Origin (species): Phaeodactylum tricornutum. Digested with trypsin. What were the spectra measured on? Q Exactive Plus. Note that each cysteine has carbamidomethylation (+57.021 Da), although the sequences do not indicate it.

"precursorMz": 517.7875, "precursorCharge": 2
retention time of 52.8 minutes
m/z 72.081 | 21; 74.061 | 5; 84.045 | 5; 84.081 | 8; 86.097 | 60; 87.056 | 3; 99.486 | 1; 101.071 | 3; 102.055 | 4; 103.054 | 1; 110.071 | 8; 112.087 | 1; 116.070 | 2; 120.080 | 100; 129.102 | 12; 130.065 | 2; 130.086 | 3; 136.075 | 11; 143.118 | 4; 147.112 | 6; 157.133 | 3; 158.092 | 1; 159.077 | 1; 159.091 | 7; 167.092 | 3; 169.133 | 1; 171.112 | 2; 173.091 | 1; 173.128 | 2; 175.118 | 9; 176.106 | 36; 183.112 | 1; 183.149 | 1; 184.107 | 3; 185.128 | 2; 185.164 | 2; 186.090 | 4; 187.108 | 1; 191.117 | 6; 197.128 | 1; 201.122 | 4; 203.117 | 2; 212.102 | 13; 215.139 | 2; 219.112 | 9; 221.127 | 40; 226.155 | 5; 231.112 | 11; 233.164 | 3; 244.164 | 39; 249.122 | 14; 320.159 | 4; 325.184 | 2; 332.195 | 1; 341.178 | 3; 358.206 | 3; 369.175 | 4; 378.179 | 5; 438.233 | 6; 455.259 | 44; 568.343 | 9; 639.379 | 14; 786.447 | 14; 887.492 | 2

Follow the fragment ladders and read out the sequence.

The 2+ precursor at m/z 517.7875 corresponds to a neutral mass of 1033.560 Da.

y series, C-terminal end first, starting from the mass of water plus a proton (19.018):
y1 147.112: +128.094 = K
y2 244.164: +97.052 = P
y3 358.206: +114.042 = N
y4 455.259: +97.053 = P
y5 568.343: +113.084 = L/I
y6 639.379: +71.036 = A
y7 786.447: +147.068 = F
y8 887.492: +101.045 = T
Last y ion to whole peptide (MH+): 147.08 = F

The matched peptide reads FTFALPNPK and has a calculated mass of 1033.560 Da. Caveat: nothing in these steps tells L from I.

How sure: very high
Identified fragments:
147.11 y1+ +K
244.16 y2+ +P
358.21 y3+ +N
455.26 y4+ +P
568.34 y5+ +L
639.38 y6+ +A
786.45 y7+ +F
887.49 y8+ +T
249.12 b2+ +FT
129.10 y1-H2O+
130.09 y1-NH3+
226.16 y2-H2O+
341.18 y3-NH3+
438.23 y4-NH3+
231.11 b2-H2O+
378.18 b3-H2O+
221.13 a2+
157.13 internal-AL-CO
184.11 internal-PN-CO
185.13 internal-AL
191.12 internal-FA-CO
212.10 internal-PN
219.11 internal-FA
320.16 internal-TFA
325.18 internal-LPN
332.20 internal-FAL
74.06 imm. T
84.08 imm. K-NH3
86.10 imm. L/I
87.06 imm. N
120.08 imm. F